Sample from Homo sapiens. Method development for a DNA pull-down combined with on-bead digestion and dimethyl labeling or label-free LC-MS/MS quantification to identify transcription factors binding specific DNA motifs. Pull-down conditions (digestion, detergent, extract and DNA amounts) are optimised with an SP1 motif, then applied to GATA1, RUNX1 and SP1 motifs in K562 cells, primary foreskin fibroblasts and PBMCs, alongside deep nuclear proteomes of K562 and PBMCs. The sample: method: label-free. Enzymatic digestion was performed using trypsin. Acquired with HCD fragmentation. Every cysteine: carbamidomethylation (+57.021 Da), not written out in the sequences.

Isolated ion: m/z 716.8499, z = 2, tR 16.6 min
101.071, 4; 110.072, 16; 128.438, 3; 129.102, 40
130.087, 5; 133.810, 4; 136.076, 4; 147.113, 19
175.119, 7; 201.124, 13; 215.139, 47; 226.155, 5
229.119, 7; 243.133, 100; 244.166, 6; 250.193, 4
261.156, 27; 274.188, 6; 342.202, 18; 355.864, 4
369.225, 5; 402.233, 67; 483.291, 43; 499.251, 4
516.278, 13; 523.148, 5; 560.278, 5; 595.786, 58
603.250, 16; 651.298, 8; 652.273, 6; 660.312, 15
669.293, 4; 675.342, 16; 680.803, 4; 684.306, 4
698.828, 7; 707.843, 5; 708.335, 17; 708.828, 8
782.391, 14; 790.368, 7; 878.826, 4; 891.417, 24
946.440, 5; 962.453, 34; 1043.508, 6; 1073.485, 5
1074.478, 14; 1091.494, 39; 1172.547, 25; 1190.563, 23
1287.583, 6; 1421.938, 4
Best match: LEVQ[Deamidated]ATDREENK
Match confidence: 0.99
Runners-up: none close
Mods: deamidation on Q4 | Precursor mass error: +0.8 ppm | Explained intensity: 67% | Protein's organism: Homo sapiens | Precursor neutral mass: 1431.685 Da | Residues whose order the peaks leave open: R8-E9
Peak identities: 243.133 (b2), 595.786 (y10^2+), 215.139 (a2), 129.102 (y1-18), 1091.494 (y9), 962.453 (y8), 261.156 (y2), 1172.547 (b10), 891.417 (y7), 1190.563 (y10), 147.113 (y1), 342.202 (b3), 708.335 (prec-17^2+), 675.342 (y5), 660.312 (y11^2+), 1074.478 (y9-17), 201.124 (internal EV-28), 651.298 (y11-18^2+), 229.119 (internal EV), 790.368 (y6), 1043.508 (b9), 707.843 (prec-18^2+), 1073.485 (y9-18), 130.087 (y1-17)